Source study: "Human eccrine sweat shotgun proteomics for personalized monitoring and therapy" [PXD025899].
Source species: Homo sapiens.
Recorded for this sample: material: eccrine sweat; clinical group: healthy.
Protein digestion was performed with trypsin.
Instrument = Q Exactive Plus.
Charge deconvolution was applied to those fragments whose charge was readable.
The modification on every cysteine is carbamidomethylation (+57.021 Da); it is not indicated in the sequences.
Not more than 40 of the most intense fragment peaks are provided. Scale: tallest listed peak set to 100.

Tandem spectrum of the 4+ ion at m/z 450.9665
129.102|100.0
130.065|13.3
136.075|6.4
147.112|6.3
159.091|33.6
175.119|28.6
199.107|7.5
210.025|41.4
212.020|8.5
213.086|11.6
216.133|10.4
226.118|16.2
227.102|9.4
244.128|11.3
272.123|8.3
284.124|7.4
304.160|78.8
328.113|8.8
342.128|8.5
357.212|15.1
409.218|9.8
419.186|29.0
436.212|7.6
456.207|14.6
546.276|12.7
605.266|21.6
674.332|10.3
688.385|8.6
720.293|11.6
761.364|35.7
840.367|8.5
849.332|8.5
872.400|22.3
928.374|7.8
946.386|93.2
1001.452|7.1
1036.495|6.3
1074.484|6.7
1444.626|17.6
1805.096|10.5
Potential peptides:
1) IKDPDASKPEDWDER - high
Modified residues: none
Formula: C77H117N21O29
Calculated monoisotopic mass: 1799.8326 Da
Mass error: +2.4 ppm
Share of listed intensity explained: 57%
Neutral mass: 1799.837 Da
Residues the ladder does not order: I1-D3, P4-S7
Matched peaks: 159.09 [imm(W)] | 175.12 [y1] | 199.11 [PE-CO internal] | 213.09 [DP internal] | 216.13 [SK internal] | 227.10 [PE internal] | 244.13 [KD internal] | 284.12 [PDA internal] | 304.16 [y2] | 328.11 [DPD internal] | 342.13 [PED internal] | 357.21 [b3] | 419.19 [y3] | 456.21 [KDPD internal] | 605.27 [y4] | 720.29 [y5] | 849.33 [y6] | 928.37 [y7-H2O] | 946.39 [y7] | 1074.48 [y8] | 1444.63 [y12]